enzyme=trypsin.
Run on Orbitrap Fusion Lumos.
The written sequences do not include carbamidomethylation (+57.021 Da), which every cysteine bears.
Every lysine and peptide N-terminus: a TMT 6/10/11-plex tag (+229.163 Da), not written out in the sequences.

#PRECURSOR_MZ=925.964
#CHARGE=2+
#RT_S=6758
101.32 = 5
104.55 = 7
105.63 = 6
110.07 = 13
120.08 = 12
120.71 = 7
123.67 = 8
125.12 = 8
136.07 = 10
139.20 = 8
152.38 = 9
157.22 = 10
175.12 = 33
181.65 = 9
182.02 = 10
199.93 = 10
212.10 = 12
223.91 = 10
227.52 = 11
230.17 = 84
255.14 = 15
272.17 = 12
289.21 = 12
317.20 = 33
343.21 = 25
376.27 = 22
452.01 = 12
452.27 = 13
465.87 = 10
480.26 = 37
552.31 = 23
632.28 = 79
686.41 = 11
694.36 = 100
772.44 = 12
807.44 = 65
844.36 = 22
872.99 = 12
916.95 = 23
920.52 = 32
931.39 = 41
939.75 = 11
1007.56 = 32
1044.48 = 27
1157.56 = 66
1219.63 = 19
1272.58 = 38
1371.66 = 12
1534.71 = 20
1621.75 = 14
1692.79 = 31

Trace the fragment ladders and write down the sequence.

The precursor ion at m/z 925.964 carries charge 2+, so its neutral mass is 1849.913 Da.

From the C-terminus, the y series, with water plus one proton (19.018) as its origin:
y1 175.12: +156.10 = R
y2 272.17: +97.05 = P
y3 343.21: +71.04 = A
y5 632.28: +289.07 = a gap that may be C(+57.02) + E (this step gives no order)
y7 844.36: +212.08 = a gap that may be D + P (this step gives no order)
y8 931.39: +87.03 = S
y9 1044.48: +113.09 = L/I
y10 1157.56: +113.08 = L/I
y11 1272.58: +115.02 = D
y12 1371.66: +99.08 = V
y13 1534.71: +163.05 = Y
Last y ion to whole peptide (MH+): 316.21 = S with the terminal +229.16

b ladder from the N-terminus, baseline proton = 1.007:
b1 317.20: +316.19 = S with the terminal +229.16
b2 480.26: +163.06 = Y
b4 694.36: +214.10 = a gap that may be D + V (this step gives no order)
b5 807.44: +113.08 = L/I
b6 920.52: +113.08 = L/I
b7 1007.56: +87.04 = S
b9 1219.63: +212.07 = a gap that may be D + P (this step gives no order)

Sequence with mass gaps: SYVDLLS(212.07 Da)(289.07 Da)APR. L is written for L/I.

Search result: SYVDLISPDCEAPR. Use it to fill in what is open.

PD weighs 212.080, for the gap of 212.07.
C(cam)E weighs 289.073, for the gap of 289.07.
Whole peptide: calculated 1849.908 Da, measured 1849.913.

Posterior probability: 99%
What each peak is:
694.36 b4
230.17 intact tag
632.28 y5
1157.56 y10
807.44 b5
931.39 y8
1272.58 y11
480.26 b2
175.12 y1
317.20 b1
1007.56 b7
920.52 b6
1044.48 y9
343.21 y3
916.95 p-H2O 2+
844.36 y7
1534.71 y13
1219.63 b9
255.14 y2-NH3
452.27 a2
1371.66 y12
272.17 y2
289.21 a1
136.07 Imm-Y